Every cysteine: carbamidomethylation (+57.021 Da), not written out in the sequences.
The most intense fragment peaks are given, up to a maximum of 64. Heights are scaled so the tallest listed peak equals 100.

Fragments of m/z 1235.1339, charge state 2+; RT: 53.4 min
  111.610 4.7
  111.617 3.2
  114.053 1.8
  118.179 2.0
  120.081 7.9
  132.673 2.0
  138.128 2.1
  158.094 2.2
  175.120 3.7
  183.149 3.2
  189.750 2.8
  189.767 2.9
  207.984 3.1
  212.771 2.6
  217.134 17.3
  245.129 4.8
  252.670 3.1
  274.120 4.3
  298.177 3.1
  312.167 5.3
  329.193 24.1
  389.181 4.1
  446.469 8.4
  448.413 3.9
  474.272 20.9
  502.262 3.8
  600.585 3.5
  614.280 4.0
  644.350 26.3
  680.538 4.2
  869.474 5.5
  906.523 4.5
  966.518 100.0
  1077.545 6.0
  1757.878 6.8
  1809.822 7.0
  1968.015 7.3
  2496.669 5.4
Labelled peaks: y1 = 175.120 | y3 = 329.193 | y6 = 644.350 | y8 = 869.474 | y9 = 966.518 | y17 = 1757.878 | y19 = 1968.015 | b2 = 245.129 | b4 = 389.181 | b5 = 502.262 | y1-NH3 = 158.094 | y3-NH3 = 312.167 | y10-NH3 = 1077.545 | a2 = 217.134 | a5 = 474.272 | int. PLS = 298.177 | immonium F = 120.081
Sequences that fit:
- PFSGLPLSGGSDFLQPPQPAFPGR (90%)
PTMs: none
Theoretical neutral mass: 2468.2488 Da
Explained intensity: 76%
Bonds covered: 9 of 23
Source protein: Coiled-coil domain-containing protein 117 (CCDC117, Q8IWD4)
Order not fixed by the main ion series: P1-F2, S3-G4, P6-L7, S8-Q15, P17-Q18, P19-F21, P22-G23

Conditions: The biological source of the sample is Homo sapiens. Digestion was done with trypsin. Ions fragmented via HCD.